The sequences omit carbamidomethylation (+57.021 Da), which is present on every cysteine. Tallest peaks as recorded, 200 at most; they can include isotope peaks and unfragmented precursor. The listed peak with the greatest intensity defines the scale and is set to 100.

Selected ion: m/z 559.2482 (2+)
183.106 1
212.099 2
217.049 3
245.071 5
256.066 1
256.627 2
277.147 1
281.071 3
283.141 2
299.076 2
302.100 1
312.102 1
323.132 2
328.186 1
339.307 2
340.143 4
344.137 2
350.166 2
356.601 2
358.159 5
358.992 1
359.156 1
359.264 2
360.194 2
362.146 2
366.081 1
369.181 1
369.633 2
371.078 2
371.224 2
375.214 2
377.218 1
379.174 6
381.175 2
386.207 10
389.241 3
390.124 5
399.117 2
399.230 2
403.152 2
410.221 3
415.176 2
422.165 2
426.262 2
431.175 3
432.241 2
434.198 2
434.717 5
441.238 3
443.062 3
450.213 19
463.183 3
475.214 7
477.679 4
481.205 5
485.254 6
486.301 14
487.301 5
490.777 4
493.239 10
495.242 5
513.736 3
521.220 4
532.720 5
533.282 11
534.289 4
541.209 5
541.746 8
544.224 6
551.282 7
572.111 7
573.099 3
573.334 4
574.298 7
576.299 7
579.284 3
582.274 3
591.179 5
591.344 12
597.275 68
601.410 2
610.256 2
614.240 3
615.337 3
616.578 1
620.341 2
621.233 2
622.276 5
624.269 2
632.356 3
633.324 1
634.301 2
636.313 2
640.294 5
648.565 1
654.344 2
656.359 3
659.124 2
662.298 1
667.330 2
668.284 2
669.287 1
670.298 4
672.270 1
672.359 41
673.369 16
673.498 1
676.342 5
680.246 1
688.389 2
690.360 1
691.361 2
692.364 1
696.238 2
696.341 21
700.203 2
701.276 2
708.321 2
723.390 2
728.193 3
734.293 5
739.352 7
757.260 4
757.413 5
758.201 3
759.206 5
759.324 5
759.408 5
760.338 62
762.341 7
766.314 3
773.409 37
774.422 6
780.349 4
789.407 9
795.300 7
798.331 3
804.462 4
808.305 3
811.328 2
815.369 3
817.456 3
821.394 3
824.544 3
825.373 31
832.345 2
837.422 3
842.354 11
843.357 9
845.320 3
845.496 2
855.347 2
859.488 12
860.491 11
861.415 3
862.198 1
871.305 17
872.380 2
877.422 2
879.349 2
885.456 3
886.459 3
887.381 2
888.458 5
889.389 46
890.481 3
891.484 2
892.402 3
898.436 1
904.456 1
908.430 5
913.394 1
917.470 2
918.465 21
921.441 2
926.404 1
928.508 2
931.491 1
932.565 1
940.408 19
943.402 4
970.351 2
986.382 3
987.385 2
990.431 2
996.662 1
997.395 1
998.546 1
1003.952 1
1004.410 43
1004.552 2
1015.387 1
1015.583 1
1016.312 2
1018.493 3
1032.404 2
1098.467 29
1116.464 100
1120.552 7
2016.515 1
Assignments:
* 379.174 = y3
* 450.213 = y4
* 597.275 = y5
* 760.338 = y6
* 889.389 = y7
* 1004.410 = y8
* 358.159 = b3
* 521.220 = b4
* 668.284 = b5
* 943.402 = b8
* 362.146 = y3-17
* 533.282 = y5-64
* 696.341 = y6-64
* 940.408 = y8-64
* 986.382 = y8-18
* 340.143 = b3-18
* 640.294 = a5
* 534.289 = y5-64 13C
* 669.287 = b5 13C
* 987.385 = y8-18 13C
Peptide call: LDEYFAM[Oxidation]GR (high, 99%)
Precursor mass error: -8.2 ppm
Share of listed intensity explained: 28%
Cleavages seen: 7 of 8
From protein: 5-methyltetrahydropteroyltriglutamate--homocysteine S-methyltransferase (PDIGIT_LOCUS11456, A0A9W4XNT2)
Protein positions: 91-99
Taxon: Periconia digitata
Observed mass: 1116.482 Da
Order taken from the database: M7-G8

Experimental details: Source species: Periconia digitata. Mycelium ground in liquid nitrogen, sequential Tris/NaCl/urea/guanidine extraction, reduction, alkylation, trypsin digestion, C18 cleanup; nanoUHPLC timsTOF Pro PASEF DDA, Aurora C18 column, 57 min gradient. The sample: strain: Y3 (CNCM I-4278); material: mycelium. Peptides were generated by digestion with trypsin. Recorded on timsTOF Pro.